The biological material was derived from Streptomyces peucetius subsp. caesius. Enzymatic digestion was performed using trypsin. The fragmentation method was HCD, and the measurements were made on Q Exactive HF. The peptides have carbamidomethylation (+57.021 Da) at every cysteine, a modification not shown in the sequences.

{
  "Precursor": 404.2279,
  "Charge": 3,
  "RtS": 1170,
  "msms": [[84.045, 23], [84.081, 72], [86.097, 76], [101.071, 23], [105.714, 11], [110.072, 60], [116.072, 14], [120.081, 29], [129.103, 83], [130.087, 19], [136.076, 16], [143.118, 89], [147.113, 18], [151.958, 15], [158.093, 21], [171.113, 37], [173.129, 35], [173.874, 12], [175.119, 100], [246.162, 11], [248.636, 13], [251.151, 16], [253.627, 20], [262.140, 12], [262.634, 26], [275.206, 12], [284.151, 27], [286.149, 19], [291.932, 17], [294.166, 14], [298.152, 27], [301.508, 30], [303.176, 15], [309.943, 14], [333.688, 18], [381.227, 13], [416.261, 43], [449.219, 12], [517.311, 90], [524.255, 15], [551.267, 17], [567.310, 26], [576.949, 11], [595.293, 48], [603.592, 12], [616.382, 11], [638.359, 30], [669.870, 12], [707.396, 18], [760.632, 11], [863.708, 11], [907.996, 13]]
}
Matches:
* HRETAVTLQR, 99%
Modifications: none
Elemental formula: C50H87N19O16
Theoretical neutral mass: 1209.6578 Da
Bond coverage: 7 of 9
Fragment assignments:
y1: 175.119
y2: 303.176
y3: 416.261
y4: 517.311
y5: 616.382
b2: 294.166
b4: 524.255
b4 2+: 262.634
b5: 595.293
b5 2+: 298.152
y1-NH3: 158.093
y2-NH3: 286.149
b4-H2O 2+: 253.627
int(AV-CO): 143.118
int(AV): 171.113
immonium E-H2O: 84.045
immonium L/I: 86.097
immonium Q: 101.071
immonium H: 110.072